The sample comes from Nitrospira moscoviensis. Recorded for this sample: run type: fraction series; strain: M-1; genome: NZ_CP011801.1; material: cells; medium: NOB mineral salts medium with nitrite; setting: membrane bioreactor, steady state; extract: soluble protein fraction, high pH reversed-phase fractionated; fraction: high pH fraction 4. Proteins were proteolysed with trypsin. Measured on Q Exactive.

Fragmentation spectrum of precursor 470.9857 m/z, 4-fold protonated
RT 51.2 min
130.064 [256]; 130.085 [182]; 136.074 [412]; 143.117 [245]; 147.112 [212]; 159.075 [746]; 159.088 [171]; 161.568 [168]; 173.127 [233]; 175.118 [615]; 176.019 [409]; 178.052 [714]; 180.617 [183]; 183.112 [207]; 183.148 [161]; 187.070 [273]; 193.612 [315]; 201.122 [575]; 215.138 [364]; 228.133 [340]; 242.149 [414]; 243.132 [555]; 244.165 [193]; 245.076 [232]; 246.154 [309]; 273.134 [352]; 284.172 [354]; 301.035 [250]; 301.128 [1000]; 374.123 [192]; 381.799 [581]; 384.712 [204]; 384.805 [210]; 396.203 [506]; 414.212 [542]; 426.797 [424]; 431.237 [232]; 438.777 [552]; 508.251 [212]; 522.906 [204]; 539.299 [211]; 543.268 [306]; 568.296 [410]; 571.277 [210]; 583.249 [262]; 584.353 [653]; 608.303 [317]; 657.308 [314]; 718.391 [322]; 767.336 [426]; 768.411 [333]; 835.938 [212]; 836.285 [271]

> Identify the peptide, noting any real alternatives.
HYIQDEEVVSLFHHK
Probability correct: 0.98

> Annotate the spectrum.
y_1-NH3 at 130.085, imm(Y) at 136.074, y_1 at 147.112, a_2 at 273.134, y_2 at 284.172, b_2 at 301.128, y_6^2 at 384.712, b_3-H2O at 396.203, b_3 at 414.212, y_9-H2O^2 at 539.299, y_4 at 568.296, b_5 at 657.308, y_6 at 768.411